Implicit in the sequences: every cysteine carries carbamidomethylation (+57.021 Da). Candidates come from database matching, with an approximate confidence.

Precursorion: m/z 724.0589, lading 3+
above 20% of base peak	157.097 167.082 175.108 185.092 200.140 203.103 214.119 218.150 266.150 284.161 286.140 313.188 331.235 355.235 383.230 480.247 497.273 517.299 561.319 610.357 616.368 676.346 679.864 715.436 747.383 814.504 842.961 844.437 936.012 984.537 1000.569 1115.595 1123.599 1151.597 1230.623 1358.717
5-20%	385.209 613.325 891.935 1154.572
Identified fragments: {"y(2) +AK": 218.150, "y(3) +I": 331.235, "y(5) +GE": 517.299, "y(6) +V": 616.368, "y(7) +V": 715.436, "y(8) +V": 814.504, "y(10) +GE": 1000.569, "y(11) +N(+0.98)": 1115.595, "y(12) +D": 1230.623, "y(13) +K": 1358.717, "y(13)++": 679.864, "y(16)++ +VNI": 842.961, "y(18)++ +SV": 936.012, "y(19)++ +P": 984.537, "b(2) +TT": 203.103, "y(2)-H2O": 200.140, "b(2)-H2O": 185.092, "a(2)": 175.108, "internal VG": 157.097, "internal VN": 214.119, "internal PSV-H2O": 266.150, "internal PSV": 284.161, "internal TPS": 286.140, "internal VVN": 313.188, "internal VVVG": 355.235, "internal PSVV": 383.230, "internal TPSV": 385.209, "internal PSVVN": 497.273, "internal PSVVNI": 610.357}
Peptide call: TTPSVVNIKDN(+0.98)GEVVVGEIAK
Assignment confidence: firm
Matched intensity: 80% | Backbone bonds with an ion: 13 of 20 | Organism: Fusobacterium nucleatum | Observed mass: 2169.155 Da

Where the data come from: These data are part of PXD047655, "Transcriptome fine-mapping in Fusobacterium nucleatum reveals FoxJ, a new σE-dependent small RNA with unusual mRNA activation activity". The origin of the sample is Fusobacterium nucleatum subsp. nucleatum ATCC 23726. Recorded for this sample: strain: ATCC 23726; material: cells; genome: NZ_CP028109.1. Protease: trypsin. Acquisition details: instrument Orbitrap Fusion, fragmentation HCD.